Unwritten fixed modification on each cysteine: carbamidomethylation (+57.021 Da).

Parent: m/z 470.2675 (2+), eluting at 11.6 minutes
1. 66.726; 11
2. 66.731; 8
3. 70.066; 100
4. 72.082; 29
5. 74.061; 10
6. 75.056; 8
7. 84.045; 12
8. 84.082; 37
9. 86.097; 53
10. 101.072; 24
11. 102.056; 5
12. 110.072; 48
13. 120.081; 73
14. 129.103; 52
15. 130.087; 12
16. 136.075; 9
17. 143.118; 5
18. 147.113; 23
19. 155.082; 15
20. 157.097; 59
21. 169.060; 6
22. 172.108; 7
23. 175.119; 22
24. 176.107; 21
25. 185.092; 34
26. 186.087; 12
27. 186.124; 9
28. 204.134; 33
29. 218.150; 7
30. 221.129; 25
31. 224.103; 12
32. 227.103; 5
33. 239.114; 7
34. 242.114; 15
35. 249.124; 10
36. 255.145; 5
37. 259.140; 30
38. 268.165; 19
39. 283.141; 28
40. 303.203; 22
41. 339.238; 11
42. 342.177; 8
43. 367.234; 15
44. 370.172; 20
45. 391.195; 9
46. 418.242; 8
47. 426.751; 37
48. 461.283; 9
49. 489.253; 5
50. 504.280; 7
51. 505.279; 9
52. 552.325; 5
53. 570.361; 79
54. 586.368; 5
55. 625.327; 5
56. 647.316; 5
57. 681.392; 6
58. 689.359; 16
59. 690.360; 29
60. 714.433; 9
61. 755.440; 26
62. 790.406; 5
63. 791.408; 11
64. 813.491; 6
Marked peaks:
y1 147.113
y2 204.134
y3 303.203
y6 570.361
y8 755.440
y9++ 426.751
b2 185.092
b3 242.114
b4 370.172
y1-H2O 129.103
y1-NH3 130.087
y2-H2O 186.124
y7-NH3 681.392
b3-H2O 224.103
a2 157.097
a4 342.177
int(PG) 155.082
int(GQ) 186.087
int(PGL) 268.165
int(PGQ) 283.141
int(PGLV) 367.234
Imm-P 70.066
Imm-V 72.082
Imm-Q-NH3 84.045
Imm-K-NH3 84.082
Imm-L/I 86.097
Imm-Q 101.072
Peptide: SPGQPGLVGK, 99%
Modifications: none | Theoretical neutral mass: 938.5185 Da | Mass error: +2.0 ppm | Bonds covered: 7 of 9

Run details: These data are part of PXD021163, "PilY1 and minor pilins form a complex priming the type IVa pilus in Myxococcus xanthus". The sample material stems from Myxococcus xanthus DK 1622. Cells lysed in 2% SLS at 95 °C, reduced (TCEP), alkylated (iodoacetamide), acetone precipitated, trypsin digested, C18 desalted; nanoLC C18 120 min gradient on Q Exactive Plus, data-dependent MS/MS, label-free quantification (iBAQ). Sample details: strain: DK1622 derivative. The peptides result from digestion with trypsin.